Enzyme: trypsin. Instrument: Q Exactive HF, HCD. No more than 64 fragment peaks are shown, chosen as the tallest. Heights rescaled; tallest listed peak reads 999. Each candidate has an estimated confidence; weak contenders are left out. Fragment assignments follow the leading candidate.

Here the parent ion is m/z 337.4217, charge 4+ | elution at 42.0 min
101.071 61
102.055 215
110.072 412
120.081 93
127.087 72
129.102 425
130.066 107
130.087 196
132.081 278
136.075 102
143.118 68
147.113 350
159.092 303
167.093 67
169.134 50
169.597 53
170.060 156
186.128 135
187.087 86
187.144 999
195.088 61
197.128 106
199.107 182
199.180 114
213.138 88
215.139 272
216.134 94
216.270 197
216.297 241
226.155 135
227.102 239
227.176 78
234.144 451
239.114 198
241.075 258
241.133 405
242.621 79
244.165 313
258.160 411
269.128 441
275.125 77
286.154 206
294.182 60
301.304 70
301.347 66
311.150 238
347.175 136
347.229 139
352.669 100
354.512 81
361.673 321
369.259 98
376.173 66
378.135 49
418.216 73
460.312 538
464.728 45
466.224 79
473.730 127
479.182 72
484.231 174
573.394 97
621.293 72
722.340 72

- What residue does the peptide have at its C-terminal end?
  K, lysine.

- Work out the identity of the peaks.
  y_1	147.11
y_2	244.17
y_3	347.18
y_4	484.23
y_4(2+)	242.62
y_5	621.29
y_5(2+)	311.15
y_6	722.34
y_6(2+)	361.67
y_7(2+)	418.22
y_9(3+)	354.51
b_2	286.15
y_1-H2O	129.10
y_1-NH3	130.09
y_2-H2O	226.16
y_4-H2O	466.22
y_6-H2O(2+)	352.67
y_8-H2O(2+)	473.73
a_2	258.16
internal THH	376.17
internal HHC	378.14
internal THHC	479.18
imm. E	102.06
imm. H	110.07
imm. W	159.09

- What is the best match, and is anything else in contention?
  WVPEITHHCPK
Assignment confidence: near certain
Close rivals: n/a

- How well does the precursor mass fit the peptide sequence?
  The error is -1.8 ppm, given a calculated m/z of 337.4223.

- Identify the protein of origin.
  Cell division control protein 42 homolog (Cdc42, P60766), residues 97 to 107.

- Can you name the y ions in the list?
  y1, y2, y3, y4, y5, y6, y7 and y9.